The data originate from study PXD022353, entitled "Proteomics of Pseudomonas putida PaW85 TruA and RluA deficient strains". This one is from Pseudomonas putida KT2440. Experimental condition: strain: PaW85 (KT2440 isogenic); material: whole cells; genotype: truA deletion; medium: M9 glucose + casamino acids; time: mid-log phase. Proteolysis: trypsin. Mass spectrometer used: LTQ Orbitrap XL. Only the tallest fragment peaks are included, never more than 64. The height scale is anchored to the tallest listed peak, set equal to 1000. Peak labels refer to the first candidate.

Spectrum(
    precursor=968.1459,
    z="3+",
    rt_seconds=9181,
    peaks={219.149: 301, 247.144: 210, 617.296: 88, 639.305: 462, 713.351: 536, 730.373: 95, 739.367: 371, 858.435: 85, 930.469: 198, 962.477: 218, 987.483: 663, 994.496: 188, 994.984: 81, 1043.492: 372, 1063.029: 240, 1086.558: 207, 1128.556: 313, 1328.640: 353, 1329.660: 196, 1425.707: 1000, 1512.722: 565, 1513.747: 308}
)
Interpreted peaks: 219.149 is a2; 247.144 is b2; 617.296 is y5; 639.305 is b12(2+); 713.351 is y12(2+); 730.373 is y6; 739.367 is b14(2+); 858.435 is y7; 930.469 is y16(2+); 962.477 is precursor-NH3(3+); 987.483 is y8; 994.496 is y18(2+); 1043.492 is b10; 1063.029 is y19(2+); 1086.558 is y9; 1128.556 is y20(2+); 1328.640 is y11; 1425.707 is y12; 1512.722 is y13
Sequence: VFASEIMHGAPHLSPNQVEQLNEQAR
Confidence in the match: 0.99
PTMs: none; Elemental formula: C125H196N38O40S; Theoretical neutral mass: 2901.4192 Da; Bonds covered: 14 of 25; Protein match: TetR family transcriptional regulator (PP_4295, Q88F05); Position in protein: 103-128; Precursor neutral mass: 2901.416 Da; Order not fixed by the main ion series: V1-F2, A3-I6, G9-A10, P11-H12, N16-Q17, N22-R26